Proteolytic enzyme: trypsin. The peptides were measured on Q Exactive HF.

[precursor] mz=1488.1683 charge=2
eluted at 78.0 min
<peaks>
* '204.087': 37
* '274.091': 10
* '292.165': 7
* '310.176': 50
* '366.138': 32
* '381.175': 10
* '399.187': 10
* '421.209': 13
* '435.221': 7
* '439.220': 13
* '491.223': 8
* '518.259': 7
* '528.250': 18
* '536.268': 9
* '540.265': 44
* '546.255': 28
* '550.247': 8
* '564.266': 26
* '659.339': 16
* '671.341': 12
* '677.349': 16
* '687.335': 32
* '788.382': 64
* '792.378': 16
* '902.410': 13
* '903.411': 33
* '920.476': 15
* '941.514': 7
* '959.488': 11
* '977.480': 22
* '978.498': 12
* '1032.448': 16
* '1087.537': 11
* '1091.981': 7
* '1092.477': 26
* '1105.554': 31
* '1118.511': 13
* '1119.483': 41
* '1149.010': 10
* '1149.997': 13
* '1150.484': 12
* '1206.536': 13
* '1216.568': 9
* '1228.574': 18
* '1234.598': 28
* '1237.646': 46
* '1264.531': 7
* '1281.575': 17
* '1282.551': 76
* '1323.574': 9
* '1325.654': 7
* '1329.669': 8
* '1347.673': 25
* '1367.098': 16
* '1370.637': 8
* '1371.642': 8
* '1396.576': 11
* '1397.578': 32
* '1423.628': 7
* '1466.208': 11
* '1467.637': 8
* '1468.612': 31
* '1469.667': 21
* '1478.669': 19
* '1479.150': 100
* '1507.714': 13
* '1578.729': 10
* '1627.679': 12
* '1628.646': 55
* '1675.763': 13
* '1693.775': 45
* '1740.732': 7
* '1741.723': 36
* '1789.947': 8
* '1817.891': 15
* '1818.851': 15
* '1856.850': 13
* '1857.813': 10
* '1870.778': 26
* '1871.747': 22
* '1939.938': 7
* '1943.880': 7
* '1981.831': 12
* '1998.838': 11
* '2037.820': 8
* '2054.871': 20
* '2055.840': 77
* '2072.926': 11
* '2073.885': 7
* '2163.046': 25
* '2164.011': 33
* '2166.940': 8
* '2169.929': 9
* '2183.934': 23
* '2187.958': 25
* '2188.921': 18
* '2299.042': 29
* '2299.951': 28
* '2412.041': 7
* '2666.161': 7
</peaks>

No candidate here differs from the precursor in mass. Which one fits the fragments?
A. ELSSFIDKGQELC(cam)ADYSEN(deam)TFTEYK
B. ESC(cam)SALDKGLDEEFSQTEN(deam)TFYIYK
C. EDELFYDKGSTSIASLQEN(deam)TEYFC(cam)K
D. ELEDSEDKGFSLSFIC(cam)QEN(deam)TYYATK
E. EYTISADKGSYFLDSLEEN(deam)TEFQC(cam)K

A fits best. Compare the matched b and y ions: 40 for A, 3 for B, 1 for C, 5 for D and 1 for E.

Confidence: 99%
Peak identities: y2-H2O = 292.17, y2 = 310.18, b4-H2O = 399.19, y3-H2O = 421.21, int LSSF = 435.22, y3 = 439.22, a5 = 536.27, y4 = 540.27, b5-H2O = 546.26, b5 = 564.27, b6-H2O = 659.34, b6 = 677.35, y5 = 687.34, y6 = 788.38, b7 = 792.38, y7 = 903.41, b8 = 920.48, b9-H2O = 959.49, b9 = 977.48, y8 = 1032.45, b10-H2O = 1087.54, y18++ = 1092.48, b10 = 1105.55, y9 = 1119.48, y19++ = 1150.00, y20++ = 1206.54, b11-H2O = 1216.57, b11 = 1234.60, y10-H2O = 1264.53, y10 = 1282.55, y22++ = 1323.57, b12-H2O = 1329.67, b12 = 1347.67, y23++ = 1367.10, y11 = 1397.58, y24++ = 1423.63, y12 = 1468.61, precursor-H2O++ = 1479.15, b13 = 1507.71, b14 = 1578.73, y13 = 1628.65, b15-H2O = 1675.76, b15 = 1693.78, y14 = 1741.72, b16 = 1856.85, y15 = 1870.78, b17 = 1943.88, y16-NH3 = 1981.83, y16 = 1998.84, y17-H2O = 2037.82, b18-H2O = 2054.87, y17 = 2055.84, b18 = 2072.93, y18-NH3 = 2166.94, b19-H2O = 2169.93, y18 = 2183.93, b19 = 2187.96, y20 = 2412.04, b23 = 2666.16